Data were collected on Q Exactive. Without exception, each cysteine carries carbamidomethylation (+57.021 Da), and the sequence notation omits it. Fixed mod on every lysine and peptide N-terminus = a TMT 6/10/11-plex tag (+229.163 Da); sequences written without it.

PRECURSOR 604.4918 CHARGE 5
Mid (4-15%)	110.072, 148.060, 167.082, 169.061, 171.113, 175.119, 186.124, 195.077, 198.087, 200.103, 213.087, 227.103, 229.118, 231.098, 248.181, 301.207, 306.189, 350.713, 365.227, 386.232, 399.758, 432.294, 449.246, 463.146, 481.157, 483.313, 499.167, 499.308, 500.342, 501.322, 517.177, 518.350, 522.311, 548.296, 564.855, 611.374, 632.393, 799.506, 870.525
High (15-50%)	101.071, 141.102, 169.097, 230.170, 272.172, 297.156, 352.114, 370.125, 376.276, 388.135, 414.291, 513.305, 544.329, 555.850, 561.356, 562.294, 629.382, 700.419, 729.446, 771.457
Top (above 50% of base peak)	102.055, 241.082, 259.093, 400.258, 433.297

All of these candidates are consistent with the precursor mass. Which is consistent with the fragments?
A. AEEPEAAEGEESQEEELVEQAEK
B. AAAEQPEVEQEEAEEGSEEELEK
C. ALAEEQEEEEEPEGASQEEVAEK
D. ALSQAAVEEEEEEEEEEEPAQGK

D fits best.

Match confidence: very strong, 99%
Peak labels: imm(Q) at 101.071, imm(E) at 102.055, tag ion at 230.170, internal PAQ at 297.156, b1 at 301.207, y5 2+ at 365.227, internal EEE-H2O at 370.125, y1 at 376.276, internal EEE at 388.135, b2 at 414.291, y2 at 433.297, b3-H2O at 483.313, b3 at 501.322, internal EEEE at 517.177, y3-NH3 at 544.329, y3 at 561.356, b4-H2O at 611.374, b4 at 629.382, y4 at 632.393, b5 at 700.419, y5 at 729.446, b6 at 771.457, b7 at 870.525